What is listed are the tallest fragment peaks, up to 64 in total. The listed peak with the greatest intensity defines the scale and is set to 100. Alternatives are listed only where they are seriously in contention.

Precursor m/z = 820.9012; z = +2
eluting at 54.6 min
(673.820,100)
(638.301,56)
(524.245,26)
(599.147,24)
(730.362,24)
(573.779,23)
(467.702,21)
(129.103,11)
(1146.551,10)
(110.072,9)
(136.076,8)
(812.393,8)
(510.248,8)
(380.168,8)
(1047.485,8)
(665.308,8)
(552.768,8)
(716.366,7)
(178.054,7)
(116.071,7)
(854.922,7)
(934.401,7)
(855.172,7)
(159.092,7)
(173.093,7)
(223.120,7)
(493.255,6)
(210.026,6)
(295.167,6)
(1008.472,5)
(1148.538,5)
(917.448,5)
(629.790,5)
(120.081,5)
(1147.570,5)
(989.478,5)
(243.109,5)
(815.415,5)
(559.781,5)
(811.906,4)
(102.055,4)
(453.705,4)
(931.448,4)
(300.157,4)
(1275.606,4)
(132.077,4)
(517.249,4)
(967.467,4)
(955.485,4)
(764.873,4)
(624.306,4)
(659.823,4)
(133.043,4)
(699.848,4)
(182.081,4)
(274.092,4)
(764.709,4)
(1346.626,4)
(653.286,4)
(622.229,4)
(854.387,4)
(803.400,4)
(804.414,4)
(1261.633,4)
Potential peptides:
- NQHLC(cam)GSHLVEALY | 99%
Matched intensity: 64%; Cleavages seen: 10 of 13; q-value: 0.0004; Stretches of unproven order: N1-Q2, G6-H8
Peaks accounted for: 182.081 is y1+, 295.167 is y2+, 1148.538 is y10+, 1261.633 is y11+, 699.848 is y12++, 243.109 is b2+, 380.168 is b3+, 493.255 is b4+, 653.286 is b5+, 934.401 is b8+, 467.702 is b8++, 1047.485 is b9+, 524.245 is b9++, 1146.551 is b10+, 573.779 is b10++, 1275.606 is b11+, 638.301 is b11++, 1346.626 is b12+, 673.820 is b12++, 730.362 is b13++, 629.790 is b11-NH3++, 665.308 is b12-NH3++, 812.393 is precursor-NH3++, 300.157 is VEA internal, 102.055 is immonium E, 110.072 is immonium H, 133.043 is immonium C(cam), 136.076 is immonium Y

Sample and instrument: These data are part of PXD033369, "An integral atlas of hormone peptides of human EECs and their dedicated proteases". Organism: Homo sapiens. Sample details: genotype: wild type. No protease was used to prepare these peptides. The mass spectrometer used for acquisition was Orbitrap Exploris 480.